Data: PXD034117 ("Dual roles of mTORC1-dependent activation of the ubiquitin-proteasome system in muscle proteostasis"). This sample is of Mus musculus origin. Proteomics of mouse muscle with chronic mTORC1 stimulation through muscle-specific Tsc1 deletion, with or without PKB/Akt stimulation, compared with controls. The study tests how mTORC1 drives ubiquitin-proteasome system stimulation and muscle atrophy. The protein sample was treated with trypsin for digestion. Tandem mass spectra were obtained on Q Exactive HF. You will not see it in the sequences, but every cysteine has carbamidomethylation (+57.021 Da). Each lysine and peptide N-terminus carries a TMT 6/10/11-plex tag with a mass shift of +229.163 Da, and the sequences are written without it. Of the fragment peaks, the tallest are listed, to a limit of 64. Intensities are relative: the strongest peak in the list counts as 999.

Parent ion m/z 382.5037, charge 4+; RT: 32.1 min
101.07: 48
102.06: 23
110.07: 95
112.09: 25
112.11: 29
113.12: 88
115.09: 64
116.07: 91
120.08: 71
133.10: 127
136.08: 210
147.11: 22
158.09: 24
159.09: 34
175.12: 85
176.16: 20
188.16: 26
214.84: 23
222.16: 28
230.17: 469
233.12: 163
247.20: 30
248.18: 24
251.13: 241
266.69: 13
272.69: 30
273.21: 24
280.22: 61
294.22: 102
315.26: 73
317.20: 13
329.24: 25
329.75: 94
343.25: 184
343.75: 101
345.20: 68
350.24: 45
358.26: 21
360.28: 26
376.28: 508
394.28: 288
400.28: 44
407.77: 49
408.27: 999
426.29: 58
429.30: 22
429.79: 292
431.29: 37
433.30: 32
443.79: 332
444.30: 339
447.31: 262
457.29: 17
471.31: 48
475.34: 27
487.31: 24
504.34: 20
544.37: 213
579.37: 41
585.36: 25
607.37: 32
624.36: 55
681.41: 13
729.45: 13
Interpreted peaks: 376.28 (y1) | 447.31 (y2) | 544.37 (y3) | 272.69 (y3++) | 294.22 (b1++) | 343.75 (b2++) | 408.27 (b3++) | 443.79 (b4++) | 358.26 (y1-H2O) | 102.06 (imm(E)) | 230.17 (cleaved tag)
Rank 1: KVEAPPAK, probability 99%
Mods: only the fixed ones
Intensity explained: 45%
Source protein: Titin (Ttn, A2ASS6)
Position in protein: 10956-10963